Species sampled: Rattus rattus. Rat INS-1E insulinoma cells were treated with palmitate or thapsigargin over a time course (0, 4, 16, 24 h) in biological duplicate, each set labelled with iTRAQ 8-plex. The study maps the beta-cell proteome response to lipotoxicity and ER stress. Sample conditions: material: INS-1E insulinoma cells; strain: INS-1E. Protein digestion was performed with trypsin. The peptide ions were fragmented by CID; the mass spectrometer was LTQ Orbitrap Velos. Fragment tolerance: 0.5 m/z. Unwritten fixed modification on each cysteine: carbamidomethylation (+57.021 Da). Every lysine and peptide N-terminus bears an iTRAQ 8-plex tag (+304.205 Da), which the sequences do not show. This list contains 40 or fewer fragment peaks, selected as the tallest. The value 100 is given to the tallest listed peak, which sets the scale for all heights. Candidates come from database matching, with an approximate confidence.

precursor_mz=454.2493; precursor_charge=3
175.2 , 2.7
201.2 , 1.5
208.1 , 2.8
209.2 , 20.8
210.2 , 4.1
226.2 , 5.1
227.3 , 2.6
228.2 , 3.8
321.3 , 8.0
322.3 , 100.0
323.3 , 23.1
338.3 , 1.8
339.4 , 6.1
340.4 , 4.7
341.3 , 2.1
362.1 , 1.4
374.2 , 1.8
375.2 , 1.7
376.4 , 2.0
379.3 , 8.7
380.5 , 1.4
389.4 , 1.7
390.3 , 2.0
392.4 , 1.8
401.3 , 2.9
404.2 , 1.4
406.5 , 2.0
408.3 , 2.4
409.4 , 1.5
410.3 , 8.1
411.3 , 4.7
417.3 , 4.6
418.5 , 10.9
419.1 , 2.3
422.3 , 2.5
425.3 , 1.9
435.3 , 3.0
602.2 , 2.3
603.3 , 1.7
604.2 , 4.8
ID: ALDPGGELER
Assignment confidence: high, 95%
Alternatives: nothing close
Modifications: only the fixed ones; Molecular formula: C51[13C]7H97N16[15N]O20; Calculated monoisotopic mass: 1359.7301 Da; Explained intensity: 15%; Bonds covered: 5 of 9; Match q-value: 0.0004; Precursor neutral mass: 1359.726 Da; Residues whose order the peaks leave open: L2-D3, P4-G6, L8-E9
Fragment annotation: 175.2 y1 | 209.2 y3(2+) | 376.4 b1 | 379.3 y7(2+) | 408.3 b6(2+) | 417.3 y3